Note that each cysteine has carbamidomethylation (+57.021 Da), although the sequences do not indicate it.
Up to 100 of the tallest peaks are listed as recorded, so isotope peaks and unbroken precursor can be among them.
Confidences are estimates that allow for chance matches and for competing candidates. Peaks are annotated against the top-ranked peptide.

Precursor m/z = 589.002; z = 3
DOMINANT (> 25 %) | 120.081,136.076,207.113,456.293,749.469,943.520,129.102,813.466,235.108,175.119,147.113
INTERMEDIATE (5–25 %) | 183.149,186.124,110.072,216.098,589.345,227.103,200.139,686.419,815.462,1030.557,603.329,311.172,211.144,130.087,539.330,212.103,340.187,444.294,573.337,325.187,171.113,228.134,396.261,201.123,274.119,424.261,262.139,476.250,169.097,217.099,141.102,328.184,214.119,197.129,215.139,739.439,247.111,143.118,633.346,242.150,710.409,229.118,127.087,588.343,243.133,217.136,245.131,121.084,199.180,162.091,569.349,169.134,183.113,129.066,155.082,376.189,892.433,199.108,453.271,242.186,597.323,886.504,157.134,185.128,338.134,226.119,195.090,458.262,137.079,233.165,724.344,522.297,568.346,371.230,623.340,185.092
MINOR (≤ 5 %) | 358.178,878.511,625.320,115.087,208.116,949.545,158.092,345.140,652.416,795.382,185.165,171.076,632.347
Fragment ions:
- y1-NH3, 158.092
- y1, 175.119
- b2, 242.186
- b3, 371.230
- y4, 456.293
- y5-CH4SO, 539.330
- b5, 597.323
- y5, 603.329
- y6-CH4SO, 652.416
- b6, 710.409
- y7-CH4SO, 749.469
- y7, 813.466
- y8-CH4SO, 878.511
Candidate sequences:
1. LKEPELLEPLM[+15.9949]PAIR | high
Mods: oxidation on M11 | Explained intensity: 16% | Cleavages seen: 8 of 14 | Order not shown by the fragments: L1-K2, P4-E5, L7-E8, P9-L10, P12-I14

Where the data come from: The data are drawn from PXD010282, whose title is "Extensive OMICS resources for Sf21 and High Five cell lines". Organisms in this study: Spodoptera frugiperda and Trichoplusia ni. Conditions of this sample: strain: Sf21; material: cells; extract: tryptic peptides, high pH reversed-phase prefractionated; method: MaxQuant Andromeda peak list, HCD FTMS. Digestion protease: trypsin. These are deconvoluted peaks, so an ion of higher charge, the precursor included, can appear at its 1+ m/z.